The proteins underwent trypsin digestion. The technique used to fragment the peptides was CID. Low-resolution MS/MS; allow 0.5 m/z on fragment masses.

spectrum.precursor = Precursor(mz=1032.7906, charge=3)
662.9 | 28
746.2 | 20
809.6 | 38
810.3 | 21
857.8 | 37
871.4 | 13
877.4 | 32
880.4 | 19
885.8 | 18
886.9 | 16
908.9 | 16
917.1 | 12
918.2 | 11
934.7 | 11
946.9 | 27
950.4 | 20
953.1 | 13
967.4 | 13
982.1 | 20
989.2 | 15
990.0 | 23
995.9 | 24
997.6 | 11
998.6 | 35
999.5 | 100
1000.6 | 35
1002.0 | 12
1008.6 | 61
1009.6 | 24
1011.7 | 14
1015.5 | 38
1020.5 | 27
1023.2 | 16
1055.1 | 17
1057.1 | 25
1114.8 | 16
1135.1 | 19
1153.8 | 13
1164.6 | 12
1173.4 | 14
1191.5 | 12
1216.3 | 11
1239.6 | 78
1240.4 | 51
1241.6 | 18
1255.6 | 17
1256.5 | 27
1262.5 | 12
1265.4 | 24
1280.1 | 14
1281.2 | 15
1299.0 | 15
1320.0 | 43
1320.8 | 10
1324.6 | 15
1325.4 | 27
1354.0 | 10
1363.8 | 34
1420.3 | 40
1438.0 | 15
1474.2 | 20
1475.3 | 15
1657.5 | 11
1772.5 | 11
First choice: QELSC(+57.02)PLC(+57.02)LQ(+0.98)LFDAPVTAEC(+57.02)GHSFC(+57.02)R
Confidence: uncertain, 60%
Measured neutral mass: 3095.350 Da
Fragment assignments:
662.9 | 28 n/a
746.2 | 20 n/a
809.6 | 38 n/a
810.3 | 21 b7-H2O
857.8 | 37 n/a
871.4 | 13 n/a
877.4 | 32 y15++
880.4 | 19 n/a
885.8 | 18 n/a
886.9 | 16 n/a
908.9 | 16 n/a
917.1 | 12 n/a
918.2 | 11 n/a
934.7 | 11 n/a
946.9 | 27 n/a
950.4 | 20 n/a
953.1 | 13 n/a
967.4 | 13 n/a
982.1 | 20 n/a
989.2 | 15 n/a
990.0 | 23 n/a
995.9 | 24 n/a
997.6 | 11 n/a
998.6 | 35 y17++
999.5 | 100 n/a
1000.6 | 35 n/a
1002.0 | 12 n/a
1008.6 | 61 n/a
1009.6 | 24 n/a
1011.7 | 14 n/a
1015.5 | 38 n/a
1020.5 | 27 n/a
1023.2 | 16 b18++
1055.1 | 17 y18++
1057.1 | 25 n/a
1114.8 | 16 n/a
1135.1 | 19 y19++
1153.8 | 13 n/a
1164.6 | 12 n/a
1173.4 | 14 n/a
1191.5 | 12 y20++
1216.3 | 11 n/a
1239.6 | 78 n/a
1240.4 | 51 n/a
1241.6 | 18 n/a
1255.6 | 17 b22-H2O++
1256.5 | 27 n/a
1262.5 | 12 n/a
1265.4 | 24 n/a
1280.1 | 14 n/a
1281.2 | 15 n/a
1299.0 | 15 n/a
1320.0 | 43 y22++
1320.8 | 10 n/a
1324.6 | 15 n/a
1325.4 | 27 n/a
1354.0 | 10 n/a
1363.8 | 34 y23++
1420.3 | 40 y24++
1438.0 | 15 n/a
1474.2 | 20 n/a
1475.3 | 15 n/a
1657.5 | 11 n/a
1772.5 | 11 n/a